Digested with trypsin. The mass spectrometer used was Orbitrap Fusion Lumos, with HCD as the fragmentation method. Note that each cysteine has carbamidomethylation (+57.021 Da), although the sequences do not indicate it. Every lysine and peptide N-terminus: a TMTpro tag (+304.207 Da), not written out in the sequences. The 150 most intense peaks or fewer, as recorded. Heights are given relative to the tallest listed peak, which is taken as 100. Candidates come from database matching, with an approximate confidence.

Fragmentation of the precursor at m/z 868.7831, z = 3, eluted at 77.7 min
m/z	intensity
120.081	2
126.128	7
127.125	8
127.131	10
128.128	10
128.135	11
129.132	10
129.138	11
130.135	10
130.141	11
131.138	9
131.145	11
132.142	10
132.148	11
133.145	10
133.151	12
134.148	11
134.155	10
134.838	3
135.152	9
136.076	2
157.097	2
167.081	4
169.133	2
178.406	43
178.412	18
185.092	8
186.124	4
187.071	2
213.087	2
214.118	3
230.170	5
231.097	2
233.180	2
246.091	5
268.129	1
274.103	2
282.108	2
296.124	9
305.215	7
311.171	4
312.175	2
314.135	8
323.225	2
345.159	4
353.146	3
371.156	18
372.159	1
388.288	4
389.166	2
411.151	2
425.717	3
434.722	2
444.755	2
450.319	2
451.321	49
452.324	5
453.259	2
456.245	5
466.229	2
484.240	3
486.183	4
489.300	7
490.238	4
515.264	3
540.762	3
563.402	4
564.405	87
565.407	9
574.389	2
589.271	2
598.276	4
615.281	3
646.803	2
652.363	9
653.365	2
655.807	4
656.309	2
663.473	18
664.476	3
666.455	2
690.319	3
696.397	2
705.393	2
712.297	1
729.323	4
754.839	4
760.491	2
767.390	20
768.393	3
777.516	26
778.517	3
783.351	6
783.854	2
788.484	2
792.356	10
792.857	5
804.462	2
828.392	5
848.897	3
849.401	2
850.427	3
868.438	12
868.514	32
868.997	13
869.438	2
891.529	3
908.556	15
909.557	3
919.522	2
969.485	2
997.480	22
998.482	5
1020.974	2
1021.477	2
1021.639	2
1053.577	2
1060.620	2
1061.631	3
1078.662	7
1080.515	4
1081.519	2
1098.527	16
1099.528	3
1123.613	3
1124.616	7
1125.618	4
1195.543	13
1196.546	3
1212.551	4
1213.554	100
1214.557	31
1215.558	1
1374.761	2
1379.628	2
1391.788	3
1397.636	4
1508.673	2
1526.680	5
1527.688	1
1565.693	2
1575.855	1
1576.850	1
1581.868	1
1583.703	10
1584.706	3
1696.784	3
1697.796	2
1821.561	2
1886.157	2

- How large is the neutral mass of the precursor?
  That works out to 2603.327 Da: (m/z − 1.00728) × 3.

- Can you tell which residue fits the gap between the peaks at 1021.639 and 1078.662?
  Gap: 57.023 | Match: glycine (G) | Residue mass: 57.021

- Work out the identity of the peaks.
  reporter 126.128 | reporter 127.125 | reporter 127.131 | reporter 128.128 | reporter 128.135 | reporter 129.132 | reporter 129.138 | reporter 130.135 | reporter 130.141 | reporter 131.138 | reporter 131.145 | reporter 132.142 | reporter 132.148 | reporter 133.145 | reporter 133.151 | reporter 134.148 | reporter 134.155 | reporter 135.152 | Y immonium 136.076 | int PS-CO 157.097 | int PS-H2O 167.081 | int PS 185.092 | int NV-CO 186.124 | int EG 187.071 | int DP 213.087 | int NV 214.118 | int TE 231.097 | int MN 246.091 | int SEG 274.103 | int TDP-H2O 296.124 | intact tag 305.215 | int TDP 314.135 | int MNV 345.159 | int PSEG 371.156 | int PSEG isotope 372.159 | y1 451.321 | y1 isotope 452.324 | int PSEGL 484.240 | b2 489.300 | y2 564.405 | y2 isotope 565.407 | int PSEGLM 615.281 | b3 652.363 | b3 isotope 653.365 | y3 663.473 | y3 isotope 664.476 | y10++ 696.397 | y4-NH3 760.491 | b4 767.390 | b4 isotope 768.393 | y4 777.516 | y4 isotope 778.517 | b5-H2O 850.427 | y5-NH3 891.529 | y5 908.556 | y5 isotope 909.557 | a6 969.485 | b6 997.480 | b6 isotope 998.482 | y6 1021.639 | y7-NH3 1061.631 | y7 1078.662 | b7-H2O 1080.515 | b7-H2O isotope 1081.519 | b7 1098.527 | b7 isotope 1099.528 | b8-H2O 1195.543 | b8-H2O isotope 1196.546 | b8 1213.554 | b8 isotope 1214.557 | b8 2nd isotope 1215.558 | y10-NH3 1374.761 | b10-H2O 1379.628 | y10 1391.788 | b10 1397.636 | b11-H2O 1508.673 | b11 1526.680 | b11 isotope 1527.688 | b12-H2O 1565.693 | b12 1583.703 | b12 isotope 1584.706 | b13 1696.784 | b13 isotope 1697.796

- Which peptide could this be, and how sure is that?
  PSYDTETDPSEGLMNVLK (prob. 99%)

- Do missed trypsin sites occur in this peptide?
  No missed sites.

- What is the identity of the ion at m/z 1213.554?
  The identity of the m/z 1213.554 peak is b8: the first 8 residues (PSYDTETD), charge 1+.